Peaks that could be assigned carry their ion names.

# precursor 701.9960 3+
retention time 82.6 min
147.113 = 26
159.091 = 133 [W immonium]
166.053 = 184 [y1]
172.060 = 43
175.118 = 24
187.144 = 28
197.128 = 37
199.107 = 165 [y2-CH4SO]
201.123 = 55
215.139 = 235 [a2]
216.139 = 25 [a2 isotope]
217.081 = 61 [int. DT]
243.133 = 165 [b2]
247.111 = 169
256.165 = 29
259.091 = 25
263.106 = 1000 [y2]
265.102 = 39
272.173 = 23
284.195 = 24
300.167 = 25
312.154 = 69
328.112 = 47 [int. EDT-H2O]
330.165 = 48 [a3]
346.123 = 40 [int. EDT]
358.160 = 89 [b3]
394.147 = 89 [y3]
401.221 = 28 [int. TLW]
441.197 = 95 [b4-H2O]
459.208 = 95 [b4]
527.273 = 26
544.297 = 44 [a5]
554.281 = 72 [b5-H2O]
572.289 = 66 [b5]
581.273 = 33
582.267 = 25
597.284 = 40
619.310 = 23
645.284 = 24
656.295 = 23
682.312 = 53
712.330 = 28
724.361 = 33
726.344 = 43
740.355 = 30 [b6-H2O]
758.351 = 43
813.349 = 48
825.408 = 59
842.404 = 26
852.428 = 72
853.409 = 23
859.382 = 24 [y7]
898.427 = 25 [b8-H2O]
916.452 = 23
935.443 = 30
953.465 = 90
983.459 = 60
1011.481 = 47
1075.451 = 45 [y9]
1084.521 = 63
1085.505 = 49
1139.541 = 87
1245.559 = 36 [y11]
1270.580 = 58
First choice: LEDTLWTGLTDTHVQMPM[Oxidation] 95%
Calculated monoisotopic mass: 2102.9653 Da | Explained intensity: 62% | Bond coverage: 10 of 17 | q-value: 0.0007 | Source protein: 3-ketoacyl-CoA thiolase, mitochondrial (ACAA2, Q3T0R7) | Taxon: Bos taurus | Cleavage: one end was not made by the enzyme | Order not fixed by the main ion series: L1-E2, W6-T7, G8-L9, T10-D11, T12-Q15

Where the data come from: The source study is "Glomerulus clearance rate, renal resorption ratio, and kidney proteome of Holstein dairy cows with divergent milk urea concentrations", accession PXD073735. This one is from Bos taurus. The sample: strain: German Holstein; material: kidney cortex and medulla; medium: total mixed ration, 15% crude protein. The protease here was trypsin. MS/MS acquired on Q Exactive HF.